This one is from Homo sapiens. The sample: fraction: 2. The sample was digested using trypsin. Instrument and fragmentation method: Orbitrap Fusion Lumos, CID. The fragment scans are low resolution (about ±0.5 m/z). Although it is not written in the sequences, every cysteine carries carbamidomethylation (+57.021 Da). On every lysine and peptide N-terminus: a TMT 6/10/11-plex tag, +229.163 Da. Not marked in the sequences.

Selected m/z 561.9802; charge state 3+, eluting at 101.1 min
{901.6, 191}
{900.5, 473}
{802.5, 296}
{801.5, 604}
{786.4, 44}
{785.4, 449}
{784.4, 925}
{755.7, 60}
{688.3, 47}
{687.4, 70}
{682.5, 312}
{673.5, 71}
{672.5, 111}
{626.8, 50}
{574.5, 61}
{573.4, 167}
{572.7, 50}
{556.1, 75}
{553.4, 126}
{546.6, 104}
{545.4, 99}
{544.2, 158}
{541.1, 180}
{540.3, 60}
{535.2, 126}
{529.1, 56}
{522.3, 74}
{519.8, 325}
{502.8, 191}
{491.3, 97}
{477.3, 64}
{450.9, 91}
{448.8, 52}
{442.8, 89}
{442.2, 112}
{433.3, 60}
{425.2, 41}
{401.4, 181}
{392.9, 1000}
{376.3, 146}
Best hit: TIEVEVPFDLHR (99%)
Calculated monoisotopic mass: 1682.9195 Da | Precursor mass error: -0.4 ppm | Share of listed intensity explained: 66% | Cleavages seen: 8 of 11 | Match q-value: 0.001 | Protein's organism: Homo sapiens | Precursor neutral mass: 1682.919 Da | Order taken from the database: T1-E3, L10-H11
Fragment ions:
y6(2+)	392.9
b5(2+)	401.4
y3	425.2
y7-H2O(2+)	433.3
b6(2+)	450.9
y4-H2O	522.3
y4	540.3
b3	573.4
b3 iso1	574.5
b4	672.5
y5	687.4
b11(2+)	755.7
y6	784.4
y6 iso1	785.4
b5	801.5
b5 iso1	802.5
b6	900.5
b6 iso1	901.6